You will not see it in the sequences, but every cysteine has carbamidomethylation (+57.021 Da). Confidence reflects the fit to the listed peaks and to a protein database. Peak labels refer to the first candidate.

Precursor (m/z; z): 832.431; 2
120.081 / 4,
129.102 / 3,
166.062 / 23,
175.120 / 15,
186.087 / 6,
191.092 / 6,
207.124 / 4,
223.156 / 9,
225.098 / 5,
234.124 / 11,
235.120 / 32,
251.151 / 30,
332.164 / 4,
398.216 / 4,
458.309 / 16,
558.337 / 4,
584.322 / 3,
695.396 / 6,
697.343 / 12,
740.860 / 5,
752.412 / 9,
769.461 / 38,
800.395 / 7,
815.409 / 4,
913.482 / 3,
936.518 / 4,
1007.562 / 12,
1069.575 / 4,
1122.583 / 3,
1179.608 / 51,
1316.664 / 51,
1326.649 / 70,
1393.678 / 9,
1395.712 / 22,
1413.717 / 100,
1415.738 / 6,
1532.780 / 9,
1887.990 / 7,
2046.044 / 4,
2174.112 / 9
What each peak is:
175.120,y1 +R
458.309,y4 +ALV
936.518,y8
1007.562,y9 +A
1122.583,y10 +D
1179.608,y11 +G
1316.664,y12 +H
1413.717,y13 +P
251.151,b2 +LH
1395.712,y13-18
223.156,a2
207.124,int. HP-28
235.120,int. HP
Peptide: LHPHGDASIYDALVR
Chance of being right: 99%
PTMs: none
Elemental formula: C74H114N22O22
Monoisotopic mass: 1662.8478 Da
Intensity explained: 56%
Bonds covered: 8 of 14
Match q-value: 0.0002
Protein match: DNA topoisomerase (ATP-hydrolyzing) (gyrA1, A0ABY3Z1W3)
Protein positions: 87-101
Measured neutral mass: 1662.847 Da
Order not fixed by the main ion series: L1-H2, S8-D11, A12-V14

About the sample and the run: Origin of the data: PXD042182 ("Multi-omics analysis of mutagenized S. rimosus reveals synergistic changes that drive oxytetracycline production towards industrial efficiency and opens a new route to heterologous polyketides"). This sample is of Streptomyces rimosus subsp. rimosus origin. Experimental condition: material: cells. The protease here was trypsin. Analysis was carried out on Q Exactive HF. Charge deconvolution was applied to those fragments whose charge was readable.